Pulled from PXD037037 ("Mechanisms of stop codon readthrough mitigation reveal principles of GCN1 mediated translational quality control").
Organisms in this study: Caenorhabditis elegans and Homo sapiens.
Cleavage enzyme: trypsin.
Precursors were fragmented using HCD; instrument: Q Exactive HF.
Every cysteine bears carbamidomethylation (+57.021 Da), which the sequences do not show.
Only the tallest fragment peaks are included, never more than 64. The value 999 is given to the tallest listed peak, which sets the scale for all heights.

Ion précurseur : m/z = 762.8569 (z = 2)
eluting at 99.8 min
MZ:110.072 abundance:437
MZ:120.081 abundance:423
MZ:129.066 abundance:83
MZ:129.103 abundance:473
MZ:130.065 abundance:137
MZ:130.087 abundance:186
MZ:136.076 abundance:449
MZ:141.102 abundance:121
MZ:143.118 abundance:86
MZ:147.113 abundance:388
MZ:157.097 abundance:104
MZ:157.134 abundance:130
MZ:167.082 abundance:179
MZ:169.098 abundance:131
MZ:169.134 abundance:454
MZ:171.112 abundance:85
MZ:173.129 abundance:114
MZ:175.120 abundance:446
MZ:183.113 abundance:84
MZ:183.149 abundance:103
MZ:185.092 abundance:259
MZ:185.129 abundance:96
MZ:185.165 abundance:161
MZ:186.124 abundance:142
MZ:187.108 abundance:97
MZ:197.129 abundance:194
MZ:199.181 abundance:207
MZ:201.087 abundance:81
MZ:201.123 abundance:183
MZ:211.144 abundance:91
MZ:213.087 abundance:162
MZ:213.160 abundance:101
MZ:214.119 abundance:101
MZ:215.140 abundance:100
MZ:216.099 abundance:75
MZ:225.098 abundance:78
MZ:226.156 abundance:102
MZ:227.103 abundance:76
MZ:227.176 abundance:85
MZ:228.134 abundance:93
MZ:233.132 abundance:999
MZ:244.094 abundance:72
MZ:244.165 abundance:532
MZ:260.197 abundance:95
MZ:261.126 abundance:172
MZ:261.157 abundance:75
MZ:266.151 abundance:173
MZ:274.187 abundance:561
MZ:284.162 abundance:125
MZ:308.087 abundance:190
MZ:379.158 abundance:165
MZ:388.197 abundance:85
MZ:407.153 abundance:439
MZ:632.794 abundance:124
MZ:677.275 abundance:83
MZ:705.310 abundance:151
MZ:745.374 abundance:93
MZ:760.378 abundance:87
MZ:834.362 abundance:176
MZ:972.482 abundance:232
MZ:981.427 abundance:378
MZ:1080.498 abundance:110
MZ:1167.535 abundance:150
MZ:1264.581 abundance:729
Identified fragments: 120.081 -> F immonium, 175.120 -> y1, 197.129 -> b2-CH4SO, 233.132 -> a2, 261.126 -> b2, 266.151 -> PSV-H2O internal, 274.187 -> y2, 284.162 -> PSV internal, 632.794 -> y11++, 705.310 -> y6, 834.362 -> y7, 981.427 -> y8, 1080.498 -> y9, 1167.535 -> y10, 1264.581 -> y11
Putative peptide: M(+15.99)LPSVFENSDDVR
Confidence: 99%
Error: +4.4 ppm
Matched intensity: 38%
Bond coverage: 8 of 12
Protein: Uncharacterized protein F52C9.3 (F52C9.3, Q10123)
Residues: 170-182
Neutral mass: 1523.699 Da